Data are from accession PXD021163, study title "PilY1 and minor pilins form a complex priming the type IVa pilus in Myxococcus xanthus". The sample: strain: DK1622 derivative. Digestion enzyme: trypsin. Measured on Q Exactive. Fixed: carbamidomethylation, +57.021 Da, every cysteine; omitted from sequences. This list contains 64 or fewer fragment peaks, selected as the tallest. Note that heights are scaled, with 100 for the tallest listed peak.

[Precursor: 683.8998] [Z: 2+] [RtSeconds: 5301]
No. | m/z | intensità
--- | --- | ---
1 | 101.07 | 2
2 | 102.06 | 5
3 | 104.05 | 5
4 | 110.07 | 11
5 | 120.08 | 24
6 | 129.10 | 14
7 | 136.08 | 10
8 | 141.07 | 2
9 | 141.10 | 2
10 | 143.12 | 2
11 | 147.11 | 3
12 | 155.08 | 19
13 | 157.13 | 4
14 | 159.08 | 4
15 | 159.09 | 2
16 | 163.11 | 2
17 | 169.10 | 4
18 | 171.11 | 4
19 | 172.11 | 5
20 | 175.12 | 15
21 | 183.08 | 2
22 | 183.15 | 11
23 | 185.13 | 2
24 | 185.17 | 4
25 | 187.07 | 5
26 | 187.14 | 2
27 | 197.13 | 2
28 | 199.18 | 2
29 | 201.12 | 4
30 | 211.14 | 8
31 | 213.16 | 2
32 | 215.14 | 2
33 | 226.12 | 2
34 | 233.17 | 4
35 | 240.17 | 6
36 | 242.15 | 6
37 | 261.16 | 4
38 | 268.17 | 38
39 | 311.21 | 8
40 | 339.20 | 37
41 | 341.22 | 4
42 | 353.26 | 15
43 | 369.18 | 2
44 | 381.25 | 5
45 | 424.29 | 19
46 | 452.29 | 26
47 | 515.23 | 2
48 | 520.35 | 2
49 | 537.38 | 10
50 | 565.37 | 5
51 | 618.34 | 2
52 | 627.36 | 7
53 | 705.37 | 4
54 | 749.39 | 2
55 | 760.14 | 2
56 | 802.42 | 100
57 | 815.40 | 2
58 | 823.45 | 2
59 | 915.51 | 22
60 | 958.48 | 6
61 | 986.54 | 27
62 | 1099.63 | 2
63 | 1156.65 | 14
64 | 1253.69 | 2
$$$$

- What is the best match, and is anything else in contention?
  LPGLALPSGLCIR
P(correct): 0.99
Not ruled out: none found

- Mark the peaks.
  143.12 is GL-CO internal; 155.08 is PG internal; 157.13 is LA-CO internal; 171.11 is GL internal; 175.12 is y1; 183.15 is a2; 185.13 is LA internal; 211.14 is b2; 240.17 is a3; 242.15 is GLA internal; 268.17 is b3; 339.20 is PGLA internal; 353.26 is a4; 381.25 is b4; 424.29 is a5; 452.29 is b5; 515.23 is PSGLC internal; 537.38 is a6; 565.37 is b6; 618.34 is y5; 627.36 is y12++; 705.37 is y6; 802.42 is y7; 915.51 is y8; 986.54 is y9; 1099.63 is y10; 1156.65 is y11

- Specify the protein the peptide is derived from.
  Acetyltransferase, GNAT family (MXAN_1237, Q1DCX7), residues 123 to 135.